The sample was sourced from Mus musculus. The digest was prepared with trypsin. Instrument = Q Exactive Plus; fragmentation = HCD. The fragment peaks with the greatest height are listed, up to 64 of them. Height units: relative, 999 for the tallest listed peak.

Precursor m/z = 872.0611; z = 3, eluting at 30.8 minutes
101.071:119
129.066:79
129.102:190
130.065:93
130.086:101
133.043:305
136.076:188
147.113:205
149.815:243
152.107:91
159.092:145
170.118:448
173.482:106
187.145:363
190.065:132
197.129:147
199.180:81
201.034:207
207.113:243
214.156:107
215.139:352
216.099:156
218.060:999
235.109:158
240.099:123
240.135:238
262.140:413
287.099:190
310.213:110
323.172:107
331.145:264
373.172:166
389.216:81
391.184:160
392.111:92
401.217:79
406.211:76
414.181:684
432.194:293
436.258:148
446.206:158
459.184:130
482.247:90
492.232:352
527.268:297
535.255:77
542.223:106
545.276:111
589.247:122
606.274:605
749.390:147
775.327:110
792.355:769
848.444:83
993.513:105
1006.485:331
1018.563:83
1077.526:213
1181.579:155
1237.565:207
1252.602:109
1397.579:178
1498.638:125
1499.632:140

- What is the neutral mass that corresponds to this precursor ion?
  Taking the proton mass 1.00728 off the m/z and then multiplying by 3 gives 2613.161 Da.

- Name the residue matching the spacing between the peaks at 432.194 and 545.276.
  The interval measures 113.082 and matches leucine or isoleucine (L/I), residue mass 113.084.

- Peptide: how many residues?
  Residues: 23.

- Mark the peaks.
  147.113 (y_1 +K) | 262.140 (y_2 +D) | 391.184 (y_3 +E) | 492.232 (y_4 +T) | 606.274 (y_5 +N) | 792.355 (y_6 +W) | 1006.485 (y_7 +K[hydroxyisobutyryl]) | 1077.526 (y_8 +A) | 1237.565 (y_9 +C[Carbamidomethyl]) | 1397.579 (y_10 +C[Carbamidomethyl]) | 1498.638 (y_11 +T) | 218.060 (b_2 +GC[Carbamidomethyl]) | 331.145 (b_3 +I) | 432.194 (b_4 +T) | 545.276 (b_5 +I) | 129.102 (y_1-H2O) | 130.086 (y_1-NH3) | 373.172 (y_3-H2O) | 589.247 (y_5-NH3) | 775.327 (y_6-NH3) | 414.181 (b_4-H2O) | 527.268 (b_5-H2O) | 190.065 (a_2) | 187.145 (int. IT-CO) | 197.129 (int. IT-H2O) | 215.139 (int. IT) | 216.099 (int. NT) | 287.099 (int. GGGD) | 401.217 (int. K[hydroxyisobutyryl]W) | 446.206 (int. C[Carbamidomethyl]AK[hydroxyisobutyryl]) | 133.043 (Imm-C(cam)) | 159.092 (Imm-W) | 1499.632 (y_11 M+1)

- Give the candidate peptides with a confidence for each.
  1. GC[Carbamidomethyl]ITIIGGGDTATC[Carbamidomethyl]C[Carbamidomethyl]AK[hydroxyisobutyryl]WNTEDK (probable)

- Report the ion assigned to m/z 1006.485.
  At m/z 1006.485 the ion is y_7, which denotes the last 7 residues (KWNTEDK), charge 1+.

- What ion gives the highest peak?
  m/z 218.060 is due to b_2, that is, the first 2 residues (GC), charge 1+.

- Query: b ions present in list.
  b2, b3, b4 and b5.

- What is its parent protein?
  Phosphoglycerate kinase 1 (Pgk1, P09411), residues 366 to 388.